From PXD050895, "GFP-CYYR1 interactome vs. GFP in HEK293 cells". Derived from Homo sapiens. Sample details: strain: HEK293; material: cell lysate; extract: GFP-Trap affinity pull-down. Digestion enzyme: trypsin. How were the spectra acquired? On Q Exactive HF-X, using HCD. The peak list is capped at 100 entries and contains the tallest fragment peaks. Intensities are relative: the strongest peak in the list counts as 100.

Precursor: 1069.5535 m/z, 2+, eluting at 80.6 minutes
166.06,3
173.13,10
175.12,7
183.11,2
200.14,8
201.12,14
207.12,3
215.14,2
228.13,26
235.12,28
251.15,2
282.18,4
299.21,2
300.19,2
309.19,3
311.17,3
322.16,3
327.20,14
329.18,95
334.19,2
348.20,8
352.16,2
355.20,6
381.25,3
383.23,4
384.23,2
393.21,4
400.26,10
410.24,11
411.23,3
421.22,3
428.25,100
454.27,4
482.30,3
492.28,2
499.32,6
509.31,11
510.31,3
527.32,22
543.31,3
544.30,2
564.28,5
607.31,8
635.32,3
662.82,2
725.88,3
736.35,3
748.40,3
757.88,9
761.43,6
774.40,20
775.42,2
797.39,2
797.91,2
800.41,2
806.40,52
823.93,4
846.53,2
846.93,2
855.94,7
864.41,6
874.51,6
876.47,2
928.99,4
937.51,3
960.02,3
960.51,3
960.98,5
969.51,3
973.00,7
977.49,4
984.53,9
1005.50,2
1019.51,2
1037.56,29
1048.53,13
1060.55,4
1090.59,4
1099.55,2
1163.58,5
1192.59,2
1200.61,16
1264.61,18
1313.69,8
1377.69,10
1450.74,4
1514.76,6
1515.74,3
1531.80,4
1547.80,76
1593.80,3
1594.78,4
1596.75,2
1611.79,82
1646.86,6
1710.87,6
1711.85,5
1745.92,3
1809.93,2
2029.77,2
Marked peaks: 175.12: y1 +R | 322.16: y2 +M[Oxidation] | 421.22: y3 +V | 607.31: y4 +W | 736.35: y5 +E | 864.41: y6 +Q | 977.49: y7 +I | 1048.53: y8 +A | 1264.61: y10 +TD | 1377.69: y11 +I | 1514.76: y12 +H | 757.88: y12++ | 1611.79: y13 +P | 806.40: y13++ | 1710.87: y14 +V | 855.94: y14++ | 1809.93: y15 +V | 969.51: y16++ +Q | 201.12: b2 +TV | 329.18: b3 +Q | 428.25: b4 +V | 527.32: b5 +V | 761.43: b7 +PH | 874.51: b8 +I | 1090.59: b10 +TD | 1531.80: b14 | 543.31: y4-CH4SO | 800.41: y6-CH4SO | 984.53: y8-CH4SO | 1099.55: y9-CH4SO | 1200.61: y10-CH4SO | 1313.69: y11-CH4SO | 1450.74: y12-CH4SO | 1547.80: y13-CH4SO | 1593.80: y13-H2O | 1594.78: y13-NH3 | 774.40: y13-CH4SO++ | 797.39: y13-H2O++ | 1646.86: y14-CH4SO | 823.93: y14-CH4SO++ | 846.93: y14-H2O++ | 960.51: y16-H2O++ | 960.98: y16-NH3++ | 183.11: b2-H2O | 311.17: b3-H2O | 410.24: b4-H2O | 411.23: b4-NH3 | 509.31: b5-H2O | 173.13: a2 | 400.26: a4 | 499.32: a5 | 1037.56: parent-CH4SO++ | 1060.55: parent-H2O++ | 200.14: internal-VQ-CO | 207.12: internal-PH-CO | 215.14: internal-IT | 228.13: internal-VQ | 235.12: internal-PH | 251.15: internal-HI | 327.20: internal-VQV | 334.19: internal-VPH | 348.20: internal-PHI | 564.28: internal-PHITD | 635.32: internal-PHITDA
Likeliest peptide: TVQVVPHITDAIQEWVM[Oxidation]R 0.99
Elemental formula: C95H152N26O28S
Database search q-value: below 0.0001
Protein's organism: Homo sapiens
Order taken from the database: T1-V2, T9-D10